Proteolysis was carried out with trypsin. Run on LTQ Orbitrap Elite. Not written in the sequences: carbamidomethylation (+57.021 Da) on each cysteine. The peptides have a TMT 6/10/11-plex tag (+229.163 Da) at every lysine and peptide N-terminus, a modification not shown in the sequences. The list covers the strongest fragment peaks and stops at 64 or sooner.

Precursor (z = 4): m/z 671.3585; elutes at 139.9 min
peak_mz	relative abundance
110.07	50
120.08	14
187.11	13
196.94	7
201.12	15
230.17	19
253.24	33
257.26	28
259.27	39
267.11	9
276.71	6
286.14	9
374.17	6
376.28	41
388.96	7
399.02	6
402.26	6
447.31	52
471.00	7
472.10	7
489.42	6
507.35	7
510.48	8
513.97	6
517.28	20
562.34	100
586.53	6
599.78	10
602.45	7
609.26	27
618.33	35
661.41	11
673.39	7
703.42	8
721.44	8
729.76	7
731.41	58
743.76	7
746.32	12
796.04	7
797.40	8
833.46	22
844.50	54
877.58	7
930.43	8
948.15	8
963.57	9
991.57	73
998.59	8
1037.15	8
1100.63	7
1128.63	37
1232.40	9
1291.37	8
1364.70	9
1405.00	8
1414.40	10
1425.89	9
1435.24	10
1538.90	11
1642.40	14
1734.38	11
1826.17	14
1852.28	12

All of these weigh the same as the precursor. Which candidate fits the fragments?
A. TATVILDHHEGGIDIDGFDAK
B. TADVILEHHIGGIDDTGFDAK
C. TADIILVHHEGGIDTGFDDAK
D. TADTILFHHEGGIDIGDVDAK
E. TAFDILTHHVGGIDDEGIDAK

Candidate D. Matched b and y ions stand at 4 for A, 5 for B, 5 for C, 12 for D and 6 for E.

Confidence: firm
Peak annotations:
y1	376.28
y2	447.31
y3	562.34
y4	661.41
y6	833.46
b2	402.26
b3	517.28
b4	618.33
b5	731.41
b6	844.50
b7	991.57
b8	1128.63
a5	703.42
a7	963.57
a8	1100.63
internal HE	267.11
internal GID	286.14
imm. H	110.07
imm. F	120.08
whole tag	230.17